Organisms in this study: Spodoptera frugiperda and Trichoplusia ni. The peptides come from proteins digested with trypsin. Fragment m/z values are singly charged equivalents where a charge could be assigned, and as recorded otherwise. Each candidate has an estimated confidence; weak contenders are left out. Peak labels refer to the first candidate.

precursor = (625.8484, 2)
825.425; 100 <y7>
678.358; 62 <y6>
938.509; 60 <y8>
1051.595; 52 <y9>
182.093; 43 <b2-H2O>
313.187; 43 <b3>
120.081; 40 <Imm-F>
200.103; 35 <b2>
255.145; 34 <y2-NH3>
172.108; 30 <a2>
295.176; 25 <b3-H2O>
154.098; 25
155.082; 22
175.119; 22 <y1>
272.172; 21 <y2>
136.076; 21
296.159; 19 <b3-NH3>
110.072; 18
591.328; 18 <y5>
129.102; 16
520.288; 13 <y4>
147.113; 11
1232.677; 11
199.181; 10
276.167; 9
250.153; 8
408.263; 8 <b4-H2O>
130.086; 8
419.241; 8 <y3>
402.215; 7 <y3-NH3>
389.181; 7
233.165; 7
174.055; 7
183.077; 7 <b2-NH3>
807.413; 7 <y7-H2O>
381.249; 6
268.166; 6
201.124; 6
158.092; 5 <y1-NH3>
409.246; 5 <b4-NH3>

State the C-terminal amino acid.
That is arginine (R).

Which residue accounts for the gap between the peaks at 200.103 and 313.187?
Observed 113.084, residue mass 113.084, matched to leucine or isoleucine (L/I).

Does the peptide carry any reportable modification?
No reportable modification.

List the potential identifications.
QALLFSATFPR (0.99)

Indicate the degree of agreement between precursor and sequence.
The m/z should be 625.8482 in theory, so the error is +0.3 ppm.

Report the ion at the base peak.
For m/z 825.425, the assignment is y7: the last 7 residues (FSATFPR), charge 1+.

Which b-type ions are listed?
b2 and b3.

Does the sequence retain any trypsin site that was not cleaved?
None were missed.